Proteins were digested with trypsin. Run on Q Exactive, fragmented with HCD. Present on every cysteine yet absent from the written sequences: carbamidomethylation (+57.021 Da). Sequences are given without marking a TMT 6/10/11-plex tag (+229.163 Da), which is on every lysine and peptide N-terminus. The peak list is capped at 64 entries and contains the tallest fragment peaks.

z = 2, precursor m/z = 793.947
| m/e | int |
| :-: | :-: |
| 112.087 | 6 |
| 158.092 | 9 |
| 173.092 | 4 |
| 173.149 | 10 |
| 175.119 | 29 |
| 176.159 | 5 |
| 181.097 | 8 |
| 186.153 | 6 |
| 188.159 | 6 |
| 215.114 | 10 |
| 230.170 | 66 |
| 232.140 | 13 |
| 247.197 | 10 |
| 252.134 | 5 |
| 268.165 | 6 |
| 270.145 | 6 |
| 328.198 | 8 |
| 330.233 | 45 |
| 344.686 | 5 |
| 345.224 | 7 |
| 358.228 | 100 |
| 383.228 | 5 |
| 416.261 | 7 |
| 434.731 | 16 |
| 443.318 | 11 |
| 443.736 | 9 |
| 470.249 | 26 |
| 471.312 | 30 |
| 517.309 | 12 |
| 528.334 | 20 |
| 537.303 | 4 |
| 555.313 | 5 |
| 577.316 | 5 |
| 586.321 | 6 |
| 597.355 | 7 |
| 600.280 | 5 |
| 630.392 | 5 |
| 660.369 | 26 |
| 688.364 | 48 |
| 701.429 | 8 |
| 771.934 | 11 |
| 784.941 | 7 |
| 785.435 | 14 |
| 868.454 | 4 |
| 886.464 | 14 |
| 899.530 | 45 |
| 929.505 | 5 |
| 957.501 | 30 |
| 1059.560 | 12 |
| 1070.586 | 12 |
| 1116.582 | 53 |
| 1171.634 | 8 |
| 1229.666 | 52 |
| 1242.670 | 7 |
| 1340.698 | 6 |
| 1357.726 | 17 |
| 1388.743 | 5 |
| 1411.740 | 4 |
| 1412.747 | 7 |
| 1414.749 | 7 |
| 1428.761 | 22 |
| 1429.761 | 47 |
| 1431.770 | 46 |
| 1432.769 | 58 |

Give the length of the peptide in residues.
Number of residues: 13.

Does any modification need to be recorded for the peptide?
No modification to report.

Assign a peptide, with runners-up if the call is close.
QLGCPTAITAIGR
Confidence: 99%

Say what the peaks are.
112.087 -> imm(R-NH3), 158.092 -> y1-NH3, 173.092 -> int. TA, 175.119 -> y1, 215.114 -> y2-NH3, 230.170 -> whole tag, 232.140 -> y2, 252.134 -> int. PTA-H2O, 270.145 -> int. PTA, 328.198 -> y3-NH3, 330.233 -> a1, 345.224 -> y3, 358.228 -> b1, 383.228 -> int. PTAI, 416.261 -> y4, 443.318 -> a2, 471.312 -> b2, 517.309 -> y5, 528.334 -> b3, 555.313 -> int. PTAITA, 630.392 -> y6, 660.369 -> a4, 688.364 -> b4, 701.429 -> y7, 784.941 -> p-H2O²⁺, 785.435 -> p-NH3²⁺, 868.454 -> b6-H2O, 886.464 -> b6, 899.530 -> y9, 929.505 -> a7, 957.501 -> b7, 1059.560 -> y10, 1070.586 -> b8, 1116.582 -> y11, 1171.634 -> b9, 1229.666 -> y12, 1242.670 -> b10

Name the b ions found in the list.
b1, b2, b3, b4, b6, b7, b8, b9 and b10.

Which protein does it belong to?
Scavenger receptor cysteine-rich type 1 protein M130 (Cd163, A0A0G2JVY2), residues 305 to 317.

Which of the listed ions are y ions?
y1, y2, y3, y4, y5, y6, y7, y9, y10, y11 and y12.